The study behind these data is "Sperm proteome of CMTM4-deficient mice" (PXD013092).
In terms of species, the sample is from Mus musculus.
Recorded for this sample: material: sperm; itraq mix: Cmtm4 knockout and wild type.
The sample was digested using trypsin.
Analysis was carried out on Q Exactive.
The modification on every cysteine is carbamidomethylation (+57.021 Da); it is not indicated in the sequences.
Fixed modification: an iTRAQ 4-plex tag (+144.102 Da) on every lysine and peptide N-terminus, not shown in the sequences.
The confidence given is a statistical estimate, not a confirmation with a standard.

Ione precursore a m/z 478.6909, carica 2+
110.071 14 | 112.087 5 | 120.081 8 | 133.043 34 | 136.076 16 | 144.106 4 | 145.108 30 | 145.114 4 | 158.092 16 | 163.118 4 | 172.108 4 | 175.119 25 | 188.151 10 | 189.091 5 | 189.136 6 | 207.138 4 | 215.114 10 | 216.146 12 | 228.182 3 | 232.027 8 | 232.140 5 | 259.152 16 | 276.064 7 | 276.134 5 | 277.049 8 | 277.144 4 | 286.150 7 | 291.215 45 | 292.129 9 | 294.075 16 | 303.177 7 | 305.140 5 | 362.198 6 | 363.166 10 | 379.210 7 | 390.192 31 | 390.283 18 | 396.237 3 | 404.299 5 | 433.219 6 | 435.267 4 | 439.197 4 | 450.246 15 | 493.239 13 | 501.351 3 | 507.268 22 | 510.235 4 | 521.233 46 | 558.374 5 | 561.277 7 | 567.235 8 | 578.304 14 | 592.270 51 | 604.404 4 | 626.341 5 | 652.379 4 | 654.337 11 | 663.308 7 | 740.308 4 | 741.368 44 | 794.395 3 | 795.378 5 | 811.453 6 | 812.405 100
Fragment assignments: 133.043 (imm(C(cam))); 145.108 (intact tag); 259.152 (b1); 276.064 (y2-H2O); 294.075 (y2); 362.198 (a2); 390.192 (b2); 493.239 (a3); 521.233 (b3); 592.270 (b4); 663.308 (b5)
Proposed peptide: NMMAACD
Posterior probability: 0.95
Formula: C33[13C]3H61N10[15N]O13S3 | Mass error: -1.1 ppm | Share of listed intensity explained: 31% | Cleavages seen: 5 of 6 | Specificity: one end was not made by the enzyme | Order not shown by the fragments: C6-D7